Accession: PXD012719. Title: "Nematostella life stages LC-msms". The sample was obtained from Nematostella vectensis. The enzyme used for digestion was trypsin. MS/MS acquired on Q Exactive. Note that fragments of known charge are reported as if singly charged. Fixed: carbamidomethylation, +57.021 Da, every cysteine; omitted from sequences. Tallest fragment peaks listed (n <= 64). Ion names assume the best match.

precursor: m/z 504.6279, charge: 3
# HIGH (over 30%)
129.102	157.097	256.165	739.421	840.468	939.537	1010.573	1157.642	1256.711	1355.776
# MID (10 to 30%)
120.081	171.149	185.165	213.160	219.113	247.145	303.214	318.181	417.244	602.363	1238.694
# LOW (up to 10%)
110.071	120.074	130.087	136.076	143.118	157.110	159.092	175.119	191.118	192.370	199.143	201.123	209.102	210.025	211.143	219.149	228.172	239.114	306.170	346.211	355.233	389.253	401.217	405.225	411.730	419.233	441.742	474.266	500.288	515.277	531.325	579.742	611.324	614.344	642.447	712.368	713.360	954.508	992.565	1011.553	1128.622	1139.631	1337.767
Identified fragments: 110.07 = H immonium, 120.08 = F immonium, 129.10 = a(1), 130.09 = y(1)-17, 157.10 = b(1), 171.15 = int. VV-28, 191.12 = int. FA-28, 199.14 = int. VV, 201.12 = int. VT, 209.10 = int. HA, 219.11 = int. FA, 219.15 = int. VF-28, 228.17 = a(2), 239.11 = int. TH, 247.15 = int. VF, 256.17 = b(2), 303.21 = y(2), 318.18 = int. VFA, 346.21 = int. VVF, 355.23 = b(3), 401.22 = y(3)-17, 411.73 = y(7)-18^2, 531.33 = y(4), 602.36 = y(5), 739.42 = y(6), 840.47 = y(7), 939.54 = y(8), 992.57 = y(9)-18, 1010.57 = y(9), 1139.63 = y(10)-18, 1157.64 = y(10), 1238.69 = y(11)-18, 1256.71 = y(11), 1337.77 = y(12)-18, 1355.78 = y(12)
Putative peptide: [Carbamyl]-IVVFAVTHALDRK
Confidence in the match: high
Modifications: carbamylation on the N-terminus; Molecular formula: C69H114N20O18; Calculated monoisotopic mass: 1510.8620 Da; Mass error: -0.1 ppm; Matched intensity: 87%; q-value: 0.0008; Protein: Programmed cell death protein 4 (NEMVEDRAFT_v1g233387, A7SMV1)